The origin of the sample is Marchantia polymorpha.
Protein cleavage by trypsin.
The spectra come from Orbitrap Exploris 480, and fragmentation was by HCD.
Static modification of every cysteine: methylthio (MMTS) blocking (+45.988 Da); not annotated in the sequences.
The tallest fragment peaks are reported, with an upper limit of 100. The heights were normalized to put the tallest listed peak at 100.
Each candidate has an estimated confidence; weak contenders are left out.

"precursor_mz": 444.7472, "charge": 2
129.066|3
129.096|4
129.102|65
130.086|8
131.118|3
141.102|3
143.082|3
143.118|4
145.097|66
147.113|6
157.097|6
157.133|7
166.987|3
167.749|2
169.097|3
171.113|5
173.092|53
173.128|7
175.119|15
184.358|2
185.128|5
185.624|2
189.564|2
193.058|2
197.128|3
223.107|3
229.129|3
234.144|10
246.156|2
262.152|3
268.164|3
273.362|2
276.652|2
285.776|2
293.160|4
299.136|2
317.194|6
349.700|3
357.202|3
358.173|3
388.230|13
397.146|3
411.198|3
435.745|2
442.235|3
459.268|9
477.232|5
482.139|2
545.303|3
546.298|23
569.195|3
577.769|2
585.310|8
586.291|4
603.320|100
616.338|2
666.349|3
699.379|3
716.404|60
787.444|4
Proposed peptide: TALGSAAAAR (confidence 99%)
Elemental formula: C36H65N13O13
Calculated mass: 887.4825 Da
Error: -3.0 ppm
Source protein: Uncharacterized protein (AXG93_496s1060, A0A176VR67)
Location: 67-76
Precursor neutral mass: 887.480 Da
What each peak is: 143.08 = int. AA, 143.12 = int. LG-CO, 145.10 = a2, 157.13 = int. AL-CO, 171.11 = int. LG, 173.09 = b2, 175.12 = y1, 185.13 = int. AL, 229.13 = y2-NH3, 246.16 = y2, 268.16 = b3-H2O, 293.16 = y7-H2O^2, 317.19 = y3, 349.70 = y8-H2O^2, 388.23 = y4, 435.75 = precursor-H2O^2, 459.27 = y5, 546.30 = y6, 585.31 = y7-H2O, 586.29 = y7-NH3, 603.32 = y7, 699.38 = y8-NH3, 716.40 = y8, 787.44 = y9